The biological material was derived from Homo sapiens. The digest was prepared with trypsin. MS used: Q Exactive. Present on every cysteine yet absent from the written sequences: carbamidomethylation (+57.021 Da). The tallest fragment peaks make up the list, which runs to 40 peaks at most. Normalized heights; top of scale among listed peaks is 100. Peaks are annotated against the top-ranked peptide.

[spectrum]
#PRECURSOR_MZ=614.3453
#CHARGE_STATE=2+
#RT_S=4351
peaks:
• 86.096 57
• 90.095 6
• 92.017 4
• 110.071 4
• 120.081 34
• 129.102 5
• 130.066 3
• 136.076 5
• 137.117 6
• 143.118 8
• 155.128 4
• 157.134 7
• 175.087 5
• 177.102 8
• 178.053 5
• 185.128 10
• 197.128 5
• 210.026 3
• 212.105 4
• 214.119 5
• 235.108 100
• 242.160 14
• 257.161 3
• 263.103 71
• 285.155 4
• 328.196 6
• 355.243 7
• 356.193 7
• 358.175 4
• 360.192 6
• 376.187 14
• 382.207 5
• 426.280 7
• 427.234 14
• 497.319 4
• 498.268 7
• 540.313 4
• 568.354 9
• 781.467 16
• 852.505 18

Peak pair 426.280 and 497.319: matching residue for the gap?
The residue mass of alanine (A) is 71.037, which matches the gap of 71.039.

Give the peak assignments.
{"155.128": "y(1)", "242.160": "y(2)", "355.243": "y(3)", "426.280": "y(4)", "497.319": "y(5)", "568.354": "y(6)", "781.467": "y(9)", "852.505": "y(10)", "263.103": "b(2)", "376.187": "b(3)", "137.117": "y(1)-H2O", "358.175": "b(3)-H2O", "235.108": "a(2)", "157.134": "internal LA-CO", "185.128": "internal LA", "214.119": "internal GGV", "285.155": "internal AGGV", "86.096": "imm(L/I)", "120.081": "imm(F)"}

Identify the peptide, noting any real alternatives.
DFLAGGVAAAISK(+8.01)
Est. probability: 99%

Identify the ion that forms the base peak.
m/z 235.108 is assigned as a(2), that is, the first 2 residues (DF), charge 1+, minus CO.

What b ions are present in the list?
b2 and b3.